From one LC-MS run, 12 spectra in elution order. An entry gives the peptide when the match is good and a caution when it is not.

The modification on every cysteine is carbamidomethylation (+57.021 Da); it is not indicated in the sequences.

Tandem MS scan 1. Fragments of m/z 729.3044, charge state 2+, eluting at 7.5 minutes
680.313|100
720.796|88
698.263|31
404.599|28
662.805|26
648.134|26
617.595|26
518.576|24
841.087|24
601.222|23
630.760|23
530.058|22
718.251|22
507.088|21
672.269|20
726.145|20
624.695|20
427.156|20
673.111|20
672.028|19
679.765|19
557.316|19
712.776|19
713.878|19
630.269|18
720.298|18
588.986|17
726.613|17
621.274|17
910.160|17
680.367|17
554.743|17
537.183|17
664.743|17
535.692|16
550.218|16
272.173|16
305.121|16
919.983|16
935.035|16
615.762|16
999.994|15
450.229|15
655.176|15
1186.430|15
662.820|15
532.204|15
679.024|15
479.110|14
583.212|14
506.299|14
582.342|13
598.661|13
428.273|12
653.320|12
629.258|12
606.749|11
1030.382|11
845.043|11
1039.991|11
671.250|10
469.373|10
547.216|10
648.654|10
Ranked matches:
1. RKECCS(ph)ERPR 25%
2. NSSSSSSPS(ph)ERPR 15%
3. NSSSSSS(ph)PSERPR 5%
Assignments (top candidate): 272.173 [y2]; 428.273 [y3]; 557.316 [y4]; 680.313 [precursor-98(2+)]; 720.298 [precursor-18(2+)]; 720.796 [precursor-17(2+)]; 1186.430 [b8]

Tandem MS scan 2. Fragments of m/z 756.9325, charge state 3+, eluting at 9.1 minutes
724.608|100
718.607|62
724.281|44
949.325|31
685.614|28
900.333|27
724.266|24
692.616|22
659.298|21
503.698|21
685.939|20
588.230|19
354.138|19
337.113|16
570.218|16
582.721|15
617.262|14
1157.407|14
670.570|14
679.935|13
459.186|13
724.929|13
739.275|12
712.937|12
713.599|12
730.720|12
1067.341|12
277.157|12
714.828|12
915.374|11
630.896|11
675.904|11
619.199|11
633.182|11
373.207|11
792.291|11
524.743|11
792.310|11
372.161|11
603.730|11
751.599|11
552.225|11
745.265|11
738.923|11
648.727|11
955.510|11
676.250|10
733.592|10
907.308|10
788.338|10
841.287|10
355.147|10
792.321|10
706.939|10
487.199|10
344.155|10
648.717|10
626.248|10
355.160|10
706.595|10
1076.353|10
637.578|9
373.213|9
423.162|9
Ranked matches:
1. ENQSEGKGS(ph)DS(ph)DSEGDNPEK 45%
2. ENQSEGKGS(ph)DSDS(ph)EGDNPEK 30%
3. ENQSEGKGSDS(ph)DS(ph)EGDNPEK 15%
Too few site-determining ions to place the modification firmly.
Protein match: Vacuolar protein sorting-associated protein 4A (VPS4A, Q9UN37); Protein positions: 87-106
Assignments (top candidate): 344.155 [a3]; 354.138 [b3-18]; 373.207 [y3]; 459.186 [b4]; 487.199 [y9-17(2+)]; 570.218 [b5-18]; 588.230 [b5]; 648.727 [b12-98(2+)]; 659.298 [y6]; 675.904 [y18(3+)]; 724.266 [precursor-98(3+)]; 788.338 [y7]; 792.291 [y15-98(2+)]; 841.287 [y15(2+)]; 900.333 [y17-98(2+)]; 949.325 [y17(2+)]; 1157.407 [y10]

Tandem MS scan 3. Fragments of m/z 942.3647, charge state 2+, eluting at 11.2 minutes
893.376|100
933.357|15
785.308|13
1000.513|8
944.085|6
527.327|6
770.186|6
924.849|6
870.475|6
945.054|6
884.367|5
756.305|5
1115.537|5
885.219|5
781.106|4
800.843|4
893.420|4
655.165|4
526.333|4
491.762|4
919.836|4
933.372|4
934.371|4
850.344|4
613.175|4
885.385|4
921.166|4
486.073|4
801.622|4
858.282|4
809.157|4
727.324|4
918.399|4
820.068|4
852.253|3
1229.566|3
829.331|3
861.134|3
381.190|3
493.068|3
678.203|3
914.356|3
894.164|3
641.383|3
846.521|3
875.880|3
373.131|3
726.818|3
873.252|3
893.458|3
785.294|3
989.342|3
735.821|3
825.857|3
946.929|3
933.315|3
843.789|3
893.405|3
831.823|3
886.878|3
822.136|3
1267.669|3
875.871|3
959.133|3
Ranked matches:
1. GEEGS(ph)DDDETENGPKPK 90%
Mass error: +2.3 ppm; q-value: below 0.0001; Protein match: RNA polymerase-associated protein CTR9 homolog (CTR9, Q6PD62); Protein positions: 966-982
Assignments: 373.131 [b4]; 526.333 [y5]; 655.165 [b6]; 735.821 [y14-98(2+)]; 756.305 [y13(2+)]; 770.186 [b7]; 870.475 [y8]; 885.219 [b8]; 893.376 [precursor-98(2+)]; 933.357 [precursor-18(2+)]; 1229.566 [y11]

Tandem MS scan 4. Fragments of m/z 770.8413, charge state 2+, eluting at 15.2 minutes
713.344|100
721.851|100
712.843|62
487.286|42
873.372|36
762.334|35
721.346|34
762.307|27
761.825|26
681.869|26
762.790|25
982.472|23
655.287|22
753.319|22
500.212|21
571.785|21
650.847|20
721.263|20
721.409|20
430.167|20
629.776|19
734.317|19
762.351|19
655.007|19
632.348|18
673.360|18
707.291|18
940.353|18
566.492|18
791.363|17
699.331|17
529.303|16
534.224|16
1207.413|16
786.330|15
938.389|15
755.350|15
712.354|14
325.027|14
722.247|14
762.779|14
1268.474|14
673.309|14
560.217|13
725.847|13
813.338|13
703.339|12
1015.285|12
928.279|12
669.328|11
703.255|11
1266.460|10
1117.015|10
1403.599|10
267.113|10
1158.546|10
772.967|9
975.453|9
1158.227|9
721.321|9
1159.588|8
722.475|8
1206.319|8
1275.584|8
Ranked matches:
1. HEYELNST(ph)PDKK 95%
Mass error: +4.8 ppm; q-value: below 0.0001; Protein match: Protein TASOR (TASOR, Q9UK61); Protein positions: 812-823
Assignments: 267.113 [b2]; 430.167 [b3]; 487.286 [y4]; 721.851 [precursor-98(2+)]; 761.825 [precursor-18(2+)]; 762.334 [precursor-17(2+)]; 786.330 [b6]; 873.372 [b7]; 982.472 [y8]; 1266.460 [b10]; 1403.599 [y11]

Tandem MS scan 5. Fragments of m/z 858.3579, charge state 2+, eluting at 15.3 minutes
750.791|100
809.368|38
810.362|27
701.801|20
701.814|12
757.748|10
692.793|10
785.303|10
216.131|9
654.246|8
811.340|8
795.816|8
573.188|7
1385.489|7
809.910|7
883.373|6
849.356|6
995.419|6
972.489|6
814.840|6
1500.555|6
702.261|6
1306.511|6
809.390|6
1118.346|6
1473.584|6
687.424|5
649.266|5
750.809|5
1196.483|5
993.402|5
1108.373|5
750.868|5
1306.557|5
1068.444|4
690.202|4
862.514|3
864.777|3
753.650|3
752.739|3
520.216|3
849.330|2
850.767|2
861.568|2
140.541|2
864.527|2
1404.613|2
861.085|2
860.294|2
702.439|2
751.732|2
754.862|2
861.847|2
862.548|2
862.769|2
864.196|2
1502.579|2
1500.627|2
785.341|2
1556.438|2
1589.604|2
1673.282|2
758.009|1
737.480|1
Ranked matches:
1. SKPPPTY(ph)ESEEEDK 90%
2. SKPPPTYES(ph)EEEDK 10%
Too few site-determining ions to place the modification firmly.
Mass error: +2.2 ppm; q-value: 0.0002; Protein match: Bromodomain-containing protein 4 (BRD4, O60885); Protein positions: 593-606
Assignments (top candidate): 216.131 [b2]; 520.216 [y4]; 649.266 [y5]; 702.261 [y11(2+)]; 750.791 [y12(2+)]; 785.303 [b13(2+)]; 809.368 [precursor-98(2+)]; 814.840 [y13(2+)]; 849.356 [precursor-18(2+)]; 1108.373 [y8]; 1196.483 [b10]; 1385.489 [y11-18]; 1500.555 [y12]

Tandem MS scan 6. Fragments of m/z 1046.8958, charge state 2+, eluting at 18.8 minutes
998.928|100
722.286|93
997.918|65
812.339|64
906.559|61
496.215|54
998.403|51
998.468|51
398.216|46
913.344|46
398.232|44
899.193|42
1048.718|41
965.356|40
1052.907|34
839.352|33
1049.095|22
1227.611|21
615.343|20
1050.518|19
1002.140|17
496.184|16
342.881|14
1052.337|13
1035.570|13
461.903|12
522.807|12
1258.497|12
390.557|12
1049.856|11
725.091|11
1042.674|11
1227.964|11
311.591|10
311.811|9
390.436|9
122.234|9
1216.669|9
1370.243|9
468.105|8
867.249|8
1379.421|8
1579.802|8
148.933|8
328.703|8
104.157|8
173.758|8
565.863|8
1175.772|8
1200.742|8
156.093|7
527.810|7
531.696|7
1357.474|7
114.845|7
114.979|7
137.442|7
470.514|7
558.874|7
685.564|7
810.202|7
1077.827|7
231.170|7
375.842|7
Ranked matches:
1. T(ph)RGTPEDGACEGS(ph)PLEEK 55%
2. TRGT(ph)PEDGACEGS(ph)PLEEK 35%
Too few site-determining ions to place the modification firmly.
Protein match: RNA-binding protein 20 (RBM20, Q5T481); Protein positions: 1068-1085
Assignments (top candidate): 398.216 [b4-98]; 496.184 [b4]; 615.343 [y5]; 722.286 [b6]; 839.352 [y7]; 965.356 [b9]; 997.918 [precursor-98(2+)]

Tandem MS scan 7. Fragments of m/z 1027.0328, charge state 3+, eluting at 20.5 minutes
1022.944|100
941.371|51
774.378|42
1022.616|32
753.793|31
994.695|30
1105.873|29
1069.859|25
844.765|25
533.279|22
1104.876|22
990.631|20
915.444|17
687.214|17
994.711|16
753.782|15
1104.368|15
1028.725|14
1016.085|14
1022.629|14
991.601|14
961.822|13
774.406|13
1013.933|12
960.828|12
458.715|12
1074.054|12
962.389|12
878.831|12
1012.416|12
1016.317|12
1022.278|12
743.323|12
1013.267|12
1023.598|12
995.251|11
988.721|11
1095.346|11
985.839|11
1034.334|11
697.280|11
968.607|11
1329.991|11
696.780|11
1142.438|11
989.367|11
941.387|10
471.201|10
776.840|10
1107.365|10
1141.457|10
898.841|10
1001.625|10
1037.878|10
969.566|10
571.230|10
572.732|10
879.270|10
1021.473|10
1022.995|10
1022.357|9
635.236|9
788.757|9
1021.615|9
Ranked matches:
1. HDY(ph)DDSSEEQSAEDSYEAS(ph)PGSETQR 60%
2. HDYDDSS(ph)EEQSAEDSYEAS(ph)PGSETQR 10%
3. HDYDDS(ph)SEEQSAEDSYEAS(ph)PGSETQR 10%
4. HDYDDSSEEQS(ph)AEDSYEAS(ph)PGSETQR 5%
Too few site-determining ions to place the modification firmly.
Protein match: RNA-binding protein 10 (RBM10, P98175); Protein positions: 55-80
Assignments (top candidate): 571.230 [y10(2+)]; 687.214 [b11(2+)]; 753.793 [y13(2+)]; 774.378 [y7]; 844.765 [b14(2+)]; 879.270 [b15-18(2+)]; 941.371 [y8]; 1012.416 [y9]; 1034.334 [b17(2+)]; 1069.859 [b18(2+)]; 1104.368 [b19-98(2+)]; 1104.876 [b19-98(2+) 13C]; 1141.457 [y10]

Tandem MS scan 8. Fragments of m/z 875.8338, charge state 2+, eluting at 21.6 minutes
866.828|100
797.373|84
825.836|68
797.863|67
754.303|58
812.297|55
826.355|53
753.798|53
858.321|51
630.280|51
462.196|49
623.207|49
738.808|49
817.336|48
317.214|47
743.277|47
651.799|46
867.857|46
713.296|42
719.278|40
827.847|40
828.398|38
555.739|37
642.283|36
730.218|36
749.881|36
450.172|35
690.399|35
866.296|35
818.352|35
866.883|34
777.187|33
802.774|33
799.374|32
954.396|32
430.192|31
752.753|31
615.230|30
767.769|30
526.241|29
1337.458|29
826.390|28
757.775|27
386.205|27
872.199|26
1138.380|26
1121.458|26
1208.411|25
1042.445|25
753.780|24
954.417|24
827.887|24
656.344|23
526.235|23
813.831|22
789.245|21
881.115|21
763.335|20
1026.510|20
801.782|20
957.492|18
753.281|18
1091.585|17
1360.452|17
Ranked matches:
1. ASSPAESS(ph)PEDSGYMR 50%
2. ASSPAES(ph)SPEDSGYMR 40%
Too few site-determining ions to place the modification firmly.
Protein match: Insulin receptor substrate 2 (IRS2, Q9Y4H2); Protein positions: 729-744
Assignments (top candidate): 526.241 [y4]; 555.739 [y10-98(2+)]; 630.280 [b7]; 753.281 [y13(2+)]; 753.780 [y13(2+) 13C]; 866.828 [precursor-18(2+)]; 954.396 [y8]; 1138.380 [b11]; 1208.411 [y10]; 1337.458 [y11]

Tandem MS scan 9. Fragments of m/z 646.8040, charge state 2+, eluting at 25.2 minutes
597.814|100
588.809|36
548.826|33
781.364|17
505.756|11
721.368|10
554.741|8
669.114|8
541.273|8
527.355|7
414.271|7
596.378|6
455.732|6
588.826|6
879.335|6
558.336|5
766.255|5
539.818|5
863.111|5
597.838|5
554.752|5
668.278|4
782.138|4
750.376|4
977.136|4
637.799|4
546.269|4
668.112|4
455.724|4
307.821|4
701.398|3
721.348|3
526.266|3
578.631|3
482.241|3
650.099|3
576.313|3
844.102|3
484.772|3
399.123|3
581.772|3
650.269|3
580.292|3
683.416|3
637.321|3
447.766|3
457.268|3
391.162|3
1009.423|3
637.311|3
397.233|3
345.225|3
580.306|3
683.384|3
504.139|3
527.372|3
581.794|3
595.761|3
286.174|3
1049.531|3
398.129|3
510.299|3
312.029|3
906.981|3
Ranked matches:
1. LATKLS(ph)SS(ph)LGR 60%
2. LATKLSS(ph)S(ph)LGR 25%
3. LATKLS(ph)S(ph)SLGR 15%
Too few site-determining ions to place the modification firmly.
Protein match: Rhotekin (RTKN, Q9BST9); Protein positions: 213-223
Assignments (top candidate): 286.174 [b3]; 345.225 [y3]; 414.271 [b4]; 482.241 [b9-98(2+)]; 505.756 [y9-98(2+)]; 527.355 [b5]; 541.273 [y10-98(2+)]; 554.741 [y9(2+)]; 596.378 [b6-98]; 597.814 [precursor-98(2+)]; 637.799 [precursor-18(2+)]; 668.278 [y6-98]; 683.416 [b7-98]; 766.255 [y6]; 781.364 [y7-98]; 879.335 [y7]

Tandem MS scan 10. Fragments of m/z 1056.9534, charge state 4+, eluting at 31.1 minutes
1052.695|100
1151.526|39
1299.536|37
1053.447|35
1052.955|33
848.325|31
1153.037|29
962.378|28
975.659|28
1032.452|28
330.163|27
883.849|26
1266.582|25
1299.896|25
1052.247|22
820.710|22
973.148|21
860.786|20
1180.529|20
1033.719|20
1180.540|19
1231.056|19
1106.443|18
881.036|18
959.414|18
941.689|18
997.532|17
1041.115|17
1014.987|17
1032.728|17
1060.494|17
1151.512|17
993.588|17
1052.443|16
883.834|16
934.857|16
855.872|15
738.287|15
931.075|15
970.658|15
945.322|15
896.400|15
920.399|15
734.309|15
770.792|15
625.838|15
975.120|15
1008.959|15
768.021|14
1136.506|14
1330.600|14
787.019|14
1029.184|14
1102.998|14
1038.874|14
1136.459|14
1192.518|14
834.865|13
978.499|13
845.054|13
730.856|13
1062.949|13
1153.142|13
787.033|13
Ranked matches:
1. TEVPGS(ph)PAGTEGNCQEATGPSTVDTQNEPLDMKEPDEEK 50%
2. TEVPGSPAGT(ph)EGNCQEATGPSTVDTQNEPLDMKEPDEEK 5%
Too few site-determining ions to place the modification firmly.
Assignments (top candidate): 330.163 [b3]; 768.021 [y20(3+)]; 787.019 [y21(3+)]; 820.710 [y22(3+)]; 959.414 [y16(2+)]; 1008.959 [y17(2+)]; 1032.452 [precursor-98(4+)]; 1052.443 [precursor-18(4+)]; 1052.695 [precursor-17(4+)]; 1102.998 [y19(2+)]; 1106.443 [b11]; 1151.526 [y20(2+)]

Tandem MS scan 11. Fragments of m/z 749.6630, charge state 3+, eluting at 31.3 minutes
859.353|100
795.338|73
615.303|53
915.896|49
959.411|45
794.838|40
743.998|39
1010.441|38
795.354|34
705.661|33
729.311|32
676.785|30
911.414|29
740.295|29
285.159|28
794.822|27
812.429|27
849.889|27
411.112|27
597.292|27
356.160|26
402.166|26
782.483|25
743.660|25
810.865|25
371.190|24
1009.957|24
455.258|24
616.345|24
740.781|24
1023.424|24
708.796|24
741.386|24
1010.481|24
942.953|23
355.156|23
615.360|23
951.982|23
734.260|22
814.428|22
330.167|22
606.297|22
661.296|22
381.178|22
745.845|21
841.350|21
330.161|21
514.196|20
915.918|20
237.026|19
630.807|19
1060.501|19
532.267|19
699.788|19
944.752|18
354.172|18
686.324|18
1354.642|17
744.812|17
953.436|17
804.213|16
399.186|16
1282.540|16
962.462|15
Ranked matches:
1. DLTSLETTSEMEAGS(ph)PENKK 90%
Mass error: +0.5 ppm; Protein match: Terminal uridylyltransferase 7 (TUT7, Q5VYS8); Protein positions: 158-177
Assignments: 330.167 [b3]; 399.186 [b4-18]; 741.386 [y7-98]; 743.660 [precursor-18(3+)]; 743.998 [precursor-18(3+) 13C]; 745.845 [y14-98(2+)]; 794.838 [y14(2+)]; 795.338 [y14(2+) 13C]; 812.429 [y8-98]; 859.353 [y15(2+)]; 915.896 [y16(2+)]; 959.411 [y17(2+)]

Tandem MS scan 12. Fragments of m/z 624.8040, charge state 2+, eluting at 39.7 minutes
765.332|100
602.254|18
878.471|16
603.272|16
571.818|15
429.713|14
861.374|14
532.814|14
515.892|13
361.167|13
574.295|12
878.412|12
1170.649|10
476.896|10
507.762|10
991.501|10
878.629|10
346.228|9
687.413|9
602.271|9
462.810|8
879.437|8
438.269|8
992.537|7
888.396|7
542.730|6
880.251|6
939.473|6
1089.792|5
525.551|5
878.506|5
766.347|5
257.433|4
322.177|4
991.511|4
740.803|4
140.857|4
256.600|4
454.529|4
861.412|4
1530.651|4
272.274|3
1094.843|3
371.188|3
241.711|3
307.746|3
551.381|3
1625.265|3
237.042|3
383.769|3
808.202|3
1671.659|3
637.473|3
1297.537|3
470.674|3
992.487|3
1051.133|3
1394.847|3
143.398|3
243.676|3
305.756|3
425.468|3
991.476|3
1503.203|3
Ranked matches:
1. EQLLYLY(ph)AR 80%
Assignments: 371.188 [b3]; 602.271 [y4]; 765.332 [y5]; 861.374 [y6-17]; 878.412 [y6]; 991.501 [y7]

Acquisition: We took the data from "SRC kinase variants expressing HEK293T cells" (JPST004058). In terms of species, the sample is from Homo sapiens. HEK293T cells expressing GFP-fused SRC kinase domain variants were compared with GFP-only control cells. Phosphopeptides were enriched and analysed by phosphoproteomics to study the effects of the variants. Sample details: strain: HEK293T; material: cell lysate; extract: TiO2 phosphopeptide enrichment. Digestion protease: trypsin.